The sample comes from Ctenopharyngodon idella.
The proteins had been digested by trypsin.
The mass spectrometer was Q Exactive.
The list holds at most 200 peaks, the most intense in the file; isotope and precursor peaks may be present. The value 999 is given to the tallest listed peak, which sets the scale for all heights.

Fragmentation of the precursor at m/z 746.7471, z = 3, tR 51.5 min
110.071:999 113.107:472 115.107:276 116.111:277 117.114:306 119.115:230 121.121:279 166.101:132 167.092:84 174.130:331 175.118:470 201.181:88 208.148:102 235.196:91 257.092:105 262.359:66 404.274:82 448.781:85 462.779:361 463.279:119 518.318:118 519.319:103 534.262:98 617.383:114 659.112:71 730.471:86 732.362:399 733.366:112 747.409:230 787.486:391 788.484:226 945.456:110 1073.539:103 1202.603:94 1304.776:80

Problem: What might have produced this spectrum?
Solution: (+304.21)-VNVLGHLQQGGVPTPFDR (very high)

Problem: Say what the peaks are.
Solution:
  110.071 H immonium
  113.107 reporter
  115.107 reporter
  116.111 reporter
  117.114 reporter
  119.115 reporter
  121.121 reporter
  175.118 y1
  404.274 b1
  462.779 b6 2+
  463.279 b6 2+ isotope
  518.318 b2
  534.262 y4
  617.383 b3
  730.471 b4
  732.362 y6
  733.366 y6 isotope
  787.486 b5
  788.484 b5 isotope
  945.456 y9
  1073.539 y10